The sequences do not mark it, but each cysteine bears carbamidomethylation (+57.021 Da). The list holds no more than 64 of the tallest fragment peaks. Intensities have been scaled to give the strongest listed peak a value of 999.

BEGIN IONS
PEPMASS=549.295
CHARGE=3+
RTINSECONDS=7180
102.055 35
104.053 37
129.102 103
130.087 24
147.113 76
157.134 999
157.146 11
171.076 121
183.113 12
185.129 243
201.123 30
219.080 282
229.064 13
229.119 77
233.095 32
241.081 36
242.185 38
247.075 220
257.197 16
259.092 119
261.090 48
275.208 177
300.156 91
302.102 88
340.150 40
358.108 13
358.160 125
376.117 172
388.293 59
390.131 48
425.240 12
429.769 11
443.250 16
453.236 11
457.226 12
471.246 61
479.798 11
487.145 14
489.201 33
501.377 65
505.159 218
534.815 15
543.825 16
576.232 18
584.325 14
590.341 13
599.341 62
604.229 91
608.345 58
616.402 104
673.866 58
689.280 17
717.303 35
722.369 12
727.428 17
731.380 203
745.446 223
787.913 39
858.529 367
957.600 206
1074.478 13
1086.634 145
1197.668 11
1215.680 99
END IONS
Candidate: ALDMEEVIEDIIKK, 99%
PTMs: none
Explained intensity: 91%
Precursor neutral mass: 1644.863 Da
Residues the ladder does not order: A1-L2
Fragment annotation: 102.055: Imm-E, 104.053: Imm-M, 129.102: y1-H2O, 130.087: y1-NH3, 147.113: y1, 157.134: a2, 185.129: b2, 201.123: internal LD-CO, 219.080: internal DM-CO, 229.119: internal LD, 233.095: internal ME-CO, 241.081: internal EE-H2O, 242.185: internal IK, 247.075: internal DM, 257.197: y2-H2O, 259.092: internal EE, 261.090: internal ME, 275.208: y2, 300.156: b3, 340.150: internal EEV-H2O, 358.108: internal DME-H2O, 358.160: internal EEV, 376.117: internal DME, 388.293: y3, 390.131: internal MEE, 429.769: y7^2, 457.226: internal VIED, 471.246: internal EEVI, 489.201: internal LDME, 501.377: y4, 505.159: internal DMEE, 534.815: y9-H2O^2, 543.825: y9^2, 599.341: y10-H2O^2, 608.345: y10^2, 616.402: y5, 673.866: y11^2, 689.280: b6, 722.369: y12-H2O^2, 727.428: y6-H2O, 731.380: y12^2, 745.446: y6, 858.529: y7, 957.600: y8, 1086.634: y9, 1197.668: y10-H2O, 1215.680: y10

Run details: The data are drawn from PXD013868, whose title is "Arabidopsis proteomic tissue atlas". This one is from Arabidopsis thaliana. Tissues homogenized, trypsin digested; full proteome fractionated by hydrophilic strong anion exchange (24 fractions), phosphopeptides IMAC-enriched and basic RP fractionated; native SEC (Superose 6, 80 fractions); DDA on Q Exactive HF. Recorded for this sample: strain: Columbia-0; genotype: wild type. The proteins were cleaved with trypsin. Acquisition: HCD on Q Exactive HF.